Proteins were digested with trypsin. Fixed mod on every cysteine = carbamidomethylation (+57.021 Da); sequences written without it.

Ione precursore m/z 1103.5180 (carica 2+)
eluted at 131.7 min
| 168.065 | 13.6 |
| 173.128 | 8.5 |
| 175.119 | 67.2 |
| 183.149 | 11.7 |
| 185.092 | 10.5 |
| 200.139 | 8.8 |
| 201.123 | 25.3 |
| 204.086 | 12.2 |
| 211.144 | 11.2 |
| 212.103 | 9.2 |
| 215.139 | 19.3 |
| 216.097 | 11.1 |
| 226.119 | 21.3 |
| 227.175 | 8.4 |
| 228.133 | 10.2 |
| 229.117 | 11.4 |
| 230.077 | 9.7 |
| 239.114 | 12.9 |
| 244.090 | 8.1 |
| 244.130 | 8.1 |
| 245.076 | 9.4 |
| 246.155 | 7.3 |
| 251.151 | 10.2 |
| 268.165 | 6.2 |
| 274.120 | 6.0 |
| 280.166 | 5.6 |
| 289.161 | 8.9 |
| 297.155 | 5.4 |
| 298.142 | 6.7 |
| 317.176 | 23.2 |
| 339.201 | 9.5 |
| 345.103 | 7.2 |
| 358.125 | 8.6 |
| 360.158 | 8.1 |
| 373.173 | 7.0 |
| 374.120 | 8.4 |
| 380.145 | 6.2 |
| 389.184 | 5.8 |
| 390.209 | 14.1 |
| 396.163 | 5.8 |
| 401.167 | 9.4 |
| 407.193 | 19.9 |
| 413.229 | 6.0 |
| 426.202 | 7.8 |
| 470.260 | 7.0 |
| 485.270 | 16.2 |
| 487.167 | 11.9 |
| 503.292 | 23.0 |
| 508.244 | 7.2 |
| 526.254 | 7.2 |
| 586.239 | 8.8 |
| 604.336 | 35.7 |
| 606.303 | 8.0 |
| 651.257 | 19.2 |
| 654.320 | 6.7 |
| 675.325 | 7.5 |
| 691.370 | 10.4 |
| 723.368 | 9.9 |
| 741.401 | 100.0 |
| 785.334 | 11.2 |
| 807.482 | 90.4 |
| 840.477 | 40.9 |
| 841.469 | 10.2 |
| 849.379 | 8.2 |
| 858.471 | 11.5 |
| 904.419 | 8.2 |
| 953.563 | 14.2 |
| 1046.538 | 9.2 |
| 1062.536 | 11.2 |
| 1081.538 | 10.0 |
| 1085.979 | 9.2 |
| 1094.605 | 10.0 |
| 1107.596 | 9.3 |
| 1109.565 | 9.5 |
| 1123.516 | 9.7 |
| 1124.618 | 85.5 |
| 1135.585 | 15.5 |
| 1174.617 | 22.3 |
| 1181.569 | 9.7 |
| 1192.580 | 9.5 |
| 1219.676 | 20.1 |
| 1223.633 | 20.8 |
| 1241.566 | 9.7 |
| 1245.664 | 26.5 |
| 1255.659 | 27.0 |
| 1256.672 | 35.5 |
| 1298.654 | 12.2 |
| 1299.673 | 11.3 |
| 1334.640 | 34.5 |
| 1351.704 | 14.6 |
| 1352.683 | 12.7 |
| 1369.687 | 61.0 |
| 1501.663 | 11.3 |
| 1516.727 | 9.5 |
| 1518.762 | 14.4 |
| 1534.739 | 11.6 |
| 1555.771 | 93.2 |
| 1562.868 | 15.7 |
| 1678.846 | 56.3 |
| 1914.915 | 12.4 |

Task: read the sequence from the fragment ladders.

The uncharged mass of the precursor at m/z 1103.5180 (2+) is 2205.021 Da.

From the C-terminus, the y series, with water plus one proton (19.018) as its origin:
y1 175.119: +156.101 = R
y2 289.161: +114.042 = N
y3 390.209: +101.048 = T
y4 503.292: +113.083 = L/I
y5 604.336: +101.044 = T
y6 741.401: +137.065 = H
y7 840.477: +99.076 = V
y8 953.563: +113.086 = L/I
y10 1124.618: +171.055 = a mass that would fit G + N
y11 1255.659: +131.041 = M
y12 1369.687: +114.028 = N
y13 1555.771: +186.084 = W
Beyond the last y ion, up to the whole peptide (MH+): 650.26 = a gap that this step does not resolve

b ions: N-terminus first, starting mass one proton (1.007):
b? 407.193: +406.186 = a gap that this step does not resolve
b? 651.257: +244.064 = a mass that would fit D + E

So far the sequence reads [gap 406.186][gap 244.064]WNM[gap 171.055]LVHTLTNR, with masses in place of the unread parts. L is written for L/I.

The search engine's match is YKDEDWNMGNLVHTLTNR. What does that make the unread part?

The gap of 406.186 is YKD, calculated 406.185.
The gap of 244.064 is ED, calculated 244.070.
The gap of 171.055 is GN, calculated 171.064.
Peptide mass: 2205.027 Da (calculated).

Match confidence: almost certain, 99%
What each peak is:
741.401 → y6
1555.771 → y13
1124.618 → y10
175.119 → y1
1369.687 → y12
840.477 → y7
604.336 → y5
1256.672 → y11 isotope
1255.659 → y11
503.292 → y4
407.193 → b3
651.257 → b5
1351.704 → y12-H2O
953.563 → y8
390.209 → y3
1352.683 → y12-NH3
1107.596 → y10-NH3
289.161 → y2
373.173 → internal-KDE
389.184 → b3-H2O